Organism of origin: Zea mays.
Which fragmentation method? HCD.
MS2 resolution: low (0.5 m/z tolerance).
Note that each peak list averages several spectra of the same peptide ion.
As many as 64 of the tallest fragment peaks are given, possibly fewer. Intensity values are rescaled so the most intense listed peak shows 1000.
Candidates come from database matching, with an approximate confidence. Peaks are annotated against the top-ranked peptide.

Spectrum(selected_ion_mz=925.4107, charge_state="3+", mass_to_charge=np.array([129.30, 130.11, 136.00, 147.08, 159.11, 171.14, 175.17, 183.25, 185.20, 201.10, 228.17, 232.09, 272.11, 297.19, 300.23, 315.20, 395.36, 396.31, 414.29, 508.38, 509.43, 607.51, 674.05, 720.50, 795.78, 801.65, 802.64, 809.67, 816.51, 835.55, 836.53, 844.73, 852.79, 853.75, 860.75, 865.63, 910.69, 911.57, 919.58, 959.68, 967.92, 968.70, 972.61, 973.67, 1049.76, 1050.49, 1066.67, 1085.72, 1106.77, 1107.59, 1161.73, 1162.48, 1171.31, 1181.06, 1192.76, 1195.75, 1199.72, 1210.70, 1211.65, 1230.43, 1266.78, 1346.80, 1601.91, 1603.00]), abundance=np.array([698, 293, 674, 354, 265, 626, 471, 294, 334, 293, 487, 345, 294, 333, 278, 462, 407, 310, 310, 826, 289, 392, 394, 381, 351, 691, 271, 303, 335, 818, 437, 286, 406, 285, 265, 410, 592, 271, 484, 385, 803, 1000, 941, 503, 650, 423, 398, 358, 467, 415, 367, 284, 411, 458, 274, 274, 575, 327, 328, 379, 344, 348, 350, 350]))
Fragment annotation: 175.17 is y1 +R, 232.09 is y2 +G, 395.36 is y3 +Y, 508.38 is y4 +L, 607.51 is y5 +V, 720.50 is y6 +L, 835.55 is y7 +D, 972.61 is y8 +H, 1085.72 is y9 +L, 1199.72 is y10 +N, 1346.80 is y11 +F, 674.05 is y11^2, 795.78 is y13^2 +DE, 852.79 is y14^2 +N, 910.69 is y15^2 +D, 967.92 is y16^2 +D, 1049.76 is y17^2 +Y, 1106.77 is y18^2 +N, 1171.31 is y19^2 +E, 228.17 is b3-18, 315.20 is b4-18, 1162.48 is y19-17^2 or y19-18^2, 919.58 is prec-18^3, 136.00 is immonium Y, 509.43 is y4 iso1, 836.53 is y7 iso1, 973.67 is y8 iso1
Suggested sequence: GSTSTENYDDNDEFNLHDLVLYGR
Estimated probability: 0.99
Competing matches: none found
Modified residues: none
Order not shown by the fragments: G1-T5, D12-E13